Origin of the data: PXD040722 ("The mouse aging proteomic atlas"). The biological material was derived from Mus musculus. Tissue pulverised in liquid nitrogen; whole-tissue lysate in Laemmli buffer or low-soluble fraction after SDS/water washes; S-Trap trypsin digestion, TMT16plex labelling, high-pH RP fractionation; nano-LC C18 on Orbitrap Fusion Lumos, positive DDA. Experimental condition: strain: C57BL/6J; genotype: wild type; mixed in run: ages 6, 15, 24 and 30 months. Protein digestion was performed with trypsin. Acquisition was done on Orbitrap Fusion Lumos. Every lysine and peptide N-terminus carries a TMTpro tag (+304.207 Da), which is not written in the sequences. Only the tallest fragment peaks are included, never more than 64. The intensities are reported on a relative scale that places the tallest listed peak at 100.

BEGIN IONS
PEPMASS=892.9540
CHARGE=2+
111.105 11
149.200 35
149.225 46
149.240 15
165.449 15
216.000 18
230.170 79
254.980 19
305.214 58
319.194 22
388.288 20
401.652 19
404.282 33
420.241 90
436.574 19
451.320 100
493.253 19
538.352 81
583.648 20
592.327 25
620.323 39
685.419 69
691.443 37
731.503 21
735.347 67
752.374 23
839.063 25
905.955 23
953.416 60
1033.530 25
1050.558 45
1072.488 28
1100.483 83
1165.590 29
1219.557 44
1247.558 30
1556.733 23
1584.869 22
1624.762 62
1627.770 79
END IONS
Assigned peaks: {"451.320": "y1", "420.241": "b1", "1100.483": "b6", "538.352": "y2", "685.419": "y3", "735.347": "b4", "953.416": "b5", "305.214": "tag ion", "1050.558": "y5", "1219.557": "a7", "620.323": "b3", "1247.558": "b7", "1165.590": "y6", "1072.488": "a6", "1033.530": "y5-NH3", "592.327": "a3"}
Rank 1: DAEDW[+31.9898]FFSK
Confidence: highly likely
PTMs: dioxidation on W5; Formula: C70[13C]14H119N13[15N]4O25; Error: +1.1 ppm; Explained intensity: 55%; Cleavages seen: 7 of 8; Stretches of unproven order: A2-E3